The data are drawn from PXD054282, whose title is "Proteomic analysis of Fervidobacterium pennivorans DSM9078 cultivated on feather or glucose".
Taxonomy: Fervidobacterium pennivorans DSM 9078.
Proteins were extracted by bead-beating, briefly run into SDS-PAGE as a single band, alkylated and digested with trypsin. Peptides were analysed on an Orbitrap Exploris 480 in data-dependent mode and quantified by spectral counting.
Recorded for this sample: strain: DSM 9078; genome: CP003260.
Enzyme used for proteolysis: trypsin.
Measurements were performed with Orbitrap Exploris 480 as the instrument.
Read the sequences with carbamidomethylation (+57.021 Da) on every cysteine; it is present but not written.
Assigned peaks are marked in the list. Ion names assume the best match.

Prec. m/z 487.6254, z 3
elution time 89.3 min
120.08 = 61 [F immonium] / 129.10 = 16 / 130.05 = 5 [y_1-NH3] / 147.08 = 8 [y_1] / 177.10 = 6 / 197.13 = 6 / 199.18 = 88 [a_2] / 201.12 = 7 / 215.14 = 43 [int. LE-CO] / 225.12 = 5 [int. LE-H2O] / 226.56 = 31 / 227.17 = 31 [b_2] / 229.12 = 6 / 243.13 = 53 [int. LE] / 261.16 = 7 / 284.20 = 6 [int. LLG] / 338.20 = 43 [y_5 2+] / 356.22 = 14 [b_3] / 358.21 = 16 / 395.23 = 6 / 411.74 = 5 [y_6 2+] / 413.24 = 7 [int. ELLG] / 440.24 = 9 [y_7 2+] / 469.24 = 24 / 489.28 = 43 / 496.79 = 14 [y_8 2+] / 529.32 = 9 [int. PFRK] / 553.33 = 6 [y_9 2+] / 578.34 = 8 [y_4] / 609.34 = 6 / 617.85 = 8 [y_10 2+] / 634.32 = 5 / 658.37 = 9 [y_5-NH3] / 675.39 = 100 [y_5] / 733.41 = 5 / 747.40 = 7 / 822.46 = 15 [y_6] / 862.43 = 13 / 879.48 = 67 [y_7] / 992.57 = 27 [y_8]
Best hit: LLELLGFPFRKQ, firm
Modified residues: none
Molecular formula: C71H113N17O16
Calculated mass: 1459.8551 Da
Intensity explained: 76%
Cleavages seen: 8 of 11
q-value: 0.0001
Protein's organism: Fervidobacterium pennivorans
Observed mass: 1459.854 Da